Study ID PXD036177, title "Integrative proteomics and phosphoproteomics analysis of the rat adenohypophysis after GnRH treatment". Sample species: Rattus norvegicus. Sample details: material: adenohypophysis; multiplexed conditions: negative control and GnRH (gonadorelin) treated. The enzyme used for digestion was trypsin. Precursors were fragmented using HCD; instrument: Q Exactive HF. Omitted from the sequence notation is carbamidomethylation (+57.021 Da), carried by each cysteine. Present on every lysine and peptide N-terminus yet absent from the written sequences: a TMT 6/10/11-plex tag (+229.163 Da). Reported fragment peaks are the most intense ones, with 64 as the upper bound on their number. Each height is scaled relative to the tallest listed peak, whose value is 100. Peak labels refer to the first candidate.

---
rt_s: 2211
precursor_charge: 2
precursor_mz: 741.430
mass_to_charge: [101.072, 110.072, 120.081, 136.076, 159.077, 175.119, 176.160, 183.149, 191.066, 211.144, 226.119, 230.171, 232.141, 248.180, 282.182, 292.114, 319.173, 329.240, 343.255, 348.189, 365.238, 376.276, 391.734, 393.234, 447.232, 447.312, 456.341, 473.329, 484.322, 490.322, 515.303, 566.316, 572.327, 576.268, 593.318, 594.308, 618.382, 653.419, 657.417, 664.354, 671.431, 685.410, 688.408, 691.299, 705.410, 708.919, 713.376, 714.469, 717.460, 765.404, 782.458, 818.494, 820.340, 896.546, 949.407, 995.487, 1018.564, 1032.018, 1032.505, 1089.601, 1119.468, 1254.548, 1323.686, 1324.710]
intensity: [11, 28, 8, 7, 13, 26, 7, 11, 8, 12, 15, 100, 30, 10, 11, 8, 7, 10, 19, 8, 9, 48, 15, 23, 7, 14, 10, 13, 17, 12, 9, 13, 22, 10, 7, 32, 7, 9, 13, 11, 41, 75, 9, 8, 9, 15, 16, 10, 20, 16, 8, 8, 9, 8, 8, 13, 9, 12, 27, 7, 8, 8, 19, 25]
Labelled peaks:
  376.276 y1
  717.460 y4
  818.494 y5
  1018.564 y7
  1089.601 y8
  393.234 b1
  593.318 b3
  664.354 b4
  765.404 b5
  365.238 a1
  136.076 Imm-Y
  230.171 intact tag
What it could be:
  YAEATPMLK, secure, 99%
Formula: C62[13C]8H114N12[15N]2O18S
Calculated mass: 1480.8365 Da
Explained intensity: 26%
Backbone bonds with an ion: 6 of 8
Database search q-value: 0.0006
Observed mass: 1480.845 Da
Termini: one end was not made by the enzyme